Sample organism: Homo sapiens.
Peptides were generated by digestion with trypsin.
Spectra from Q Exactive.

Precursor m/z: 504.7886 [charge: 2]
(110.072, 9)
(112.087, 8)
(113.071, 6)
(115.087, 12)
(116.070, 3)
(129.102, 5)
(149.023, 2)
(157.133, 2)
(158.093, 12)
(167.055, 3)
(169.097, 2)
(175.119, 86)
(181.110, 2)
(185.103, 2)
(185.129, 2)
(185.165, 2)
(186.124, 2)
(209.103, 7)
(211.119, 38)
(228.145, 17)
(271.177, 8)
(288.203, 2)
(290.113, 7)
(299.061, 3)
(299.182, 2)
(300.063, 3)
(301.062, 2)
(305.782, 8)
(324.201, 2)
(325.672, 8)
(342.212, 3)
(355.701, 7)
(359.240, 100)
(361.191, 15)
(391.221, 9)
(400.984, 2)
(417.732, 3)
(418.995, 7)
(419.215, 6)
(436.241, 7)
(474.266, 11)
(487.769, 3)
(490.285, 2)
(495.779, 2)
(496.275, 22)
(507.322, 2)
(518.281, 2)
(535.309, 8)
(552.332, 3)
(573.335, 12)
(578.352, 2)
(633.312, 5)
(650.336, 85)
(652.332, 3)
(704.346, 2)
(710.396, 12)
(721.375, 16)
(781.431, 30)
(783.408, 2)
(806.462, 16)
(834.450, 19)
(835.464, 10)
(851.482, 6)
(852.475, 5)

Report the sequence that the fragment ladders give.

Precursor: m/z 504.7886; charge: 2+; neutral mass: 1007.563 Da.

Reading the y ions from the C-terminus, with water plus a proton (19.018) as the start:
y1 175.119: +156.101 = R
y2 288.203: +113.084 = L/I
y3 359.240: +71.037 = A
y4 474.266: +115.026 = D
y5 573.335: +99.069 = V
y6 710.396: +137.061 = H
y7 781.431: +71.035 = A
Beyond the last y ion, up to the whole peptide (MH+): 227.14 = a mass that would fit A + R, or L/I + N, or Q + V

The b ions, taken from the N-terminus, build up from a proton (1.007):
b2 228.145: +227.138 = a mass that would fit A + R, or L/I + N, or Q + V
b3 299.182: +71.037 = A
b4 436.241: +137.059 = H
b5 535.309: +99.068 = V
b6 650.336: +115.027 = D
b7 721.375: +71.039 = A
b8 834.450: +113.075 = L/I
Spacing between the final b ion and MH+ minus water: 156.11 = R

Reading, N- to C-terminus: [gap 227.138]AHVDALR (unresolved stretches are given as masses). Each L may be isoleucine.

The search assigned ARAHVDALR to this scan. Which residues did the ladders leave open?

Gap 227.138 -> AR (227.138)
The peptide's calculated mass is 1007.562 Da.

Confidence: very strong
Explained peaks: 175.119 -> y1, 288.203 -> y2, 359.240 -> y3, 474.266 -> y4, 573.335 -> y5, 710.396 -> y6, 355.701 -> y6++, 781.431 -> y7, 391.221 -> y7++, 228.145 -> b2, 299.182 -> b3, 436.241 -> b4, 535.309 -> b5, 650.336 -> b6, 325.672 -> b6++, 721.375 -> b7, 361.191 -> b7++, 834.450 -> b8, 417.732 -> b8++, 158.093 -> y1-NH3, 271.177 -> y2-NH3, 342.212 -> y3-NH3, 211.119 -> b2-NH3, 419.215 -> b4-NH3, 518.281 -> b5-NH3, 633.312 -> b6-NH3, 704.346 -> b7-NH3, 806.462 -> a8, 495.779 -> p-H2O++, 496.275 -> p-NH3++, 157.133 -> int AL-CO, 181.110 -> int AH-CO, 185.129 -> int AL, 209.103 -> int AH, 110.072 -> H immonium, 112.087 -> R-NH3 immonium